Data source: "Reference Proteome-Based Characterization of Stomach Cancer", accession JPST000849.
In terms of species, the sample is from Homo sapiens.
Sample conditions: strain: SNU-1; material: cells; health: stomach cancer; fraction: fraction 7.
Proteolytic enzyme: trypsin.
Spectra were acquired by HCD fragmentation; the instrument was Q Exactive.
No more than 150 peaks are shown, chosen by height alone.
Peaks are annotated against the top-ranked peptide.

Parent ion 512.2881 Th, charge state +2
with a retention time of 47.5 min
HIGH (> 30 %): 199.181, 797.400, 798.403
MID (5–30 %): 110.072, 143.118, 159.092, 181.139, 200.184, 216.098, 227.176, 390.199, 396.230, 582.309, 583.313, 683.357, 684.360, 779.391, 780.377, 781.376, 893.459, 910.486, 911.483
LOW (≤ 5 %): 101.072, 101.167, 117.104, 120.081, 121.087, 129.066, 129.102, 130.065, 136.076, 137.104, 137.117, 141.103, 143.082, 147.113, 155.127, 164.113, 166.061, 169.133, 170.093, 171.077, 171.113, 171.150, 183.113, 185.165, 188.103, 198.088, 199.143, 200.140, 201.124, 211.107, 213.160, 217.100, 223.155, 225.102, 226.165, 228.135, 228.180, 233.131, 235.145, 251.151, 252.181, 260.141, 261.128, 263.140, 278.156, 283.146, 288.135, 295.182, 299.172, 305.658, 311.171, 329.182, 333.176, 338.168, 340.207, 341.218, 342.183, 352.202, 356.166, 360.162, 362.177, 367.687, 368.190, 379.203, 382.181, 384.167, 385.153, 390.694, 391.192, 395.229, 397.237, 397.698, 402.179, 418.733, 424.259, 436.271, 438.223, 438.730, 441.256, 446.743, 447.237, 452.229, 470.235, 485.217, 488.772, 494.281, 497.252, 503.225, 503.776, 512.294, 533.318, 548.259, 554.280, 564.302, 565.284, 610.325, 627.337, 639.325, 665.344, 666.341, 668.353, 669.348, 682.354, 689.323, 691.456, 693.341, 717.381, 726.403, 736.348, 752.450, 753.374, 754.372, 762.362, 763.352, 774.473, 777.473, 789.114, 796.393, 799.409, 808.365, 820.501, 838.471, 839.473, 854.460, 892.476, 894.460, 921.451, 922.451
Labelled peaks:
181.139: y1 +R(+6)
295.182: y2 +N
396.230: y3 +T
582.309: y4 +W
683.357: y5 +T
342.183: y5++
797.400: y6 +N
910.486: y7 +L
227.176: b2 +LL
341.218: b3 +N
164.113: y1-NH3
278.156: y2-NH3
379.203: y3-NH3
564.302: y4-H2O
565.284: y4-NH3
283.146: y4-NH3++
665.344: y5-H2O
333.176: y5-H2O++
779.391: y6-H2O
780.377: y6-NH3
390.199: y6-H2O++
390.694: y6-NH3++
892.476: y7-H2O
893.459: y7-NH3
446.743: y7-H2O++
447.237: y7-NH3++
424.259: b4-H2O
199.181: a2
503.776: p-NH3++
188.103: NT-CO internal
198.088: NT-H2O internal
200.140: LN-CO internal
216.098: NT internal
228.135: LN internal
260.141: TW-CO internal
288.135: TW internal
311.171: LNT-H2O internal
329.182: LNT internal
384.167: NTW-H2O internal
402.179: NTW internal
503.225: NTWT internal
159.092: imm W
200.184: a2 isotope
217.100: NT internal isotope
228.180: b2 isotope
397.237: y3 isotope
583.313: y4 isotope
666.341: y5-H2O isotope
684.360: y5 isotope
781.376: y6-NH3 isotope
798.403: y6 isotope
799.409: y6 2nd isotope
894.460: y7-NH3 isotope
911.483: y7 isotope
Peptide: LLNTWTNR(+6), confident, 99%
Formula: C39[13C]6H72N14O13 | Calculated mass: 1022.5605 Da | Matched intensity: 77% | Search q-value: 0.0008 | Observed mass: 1022.562 Da | Residues whose order the peaks leave open: none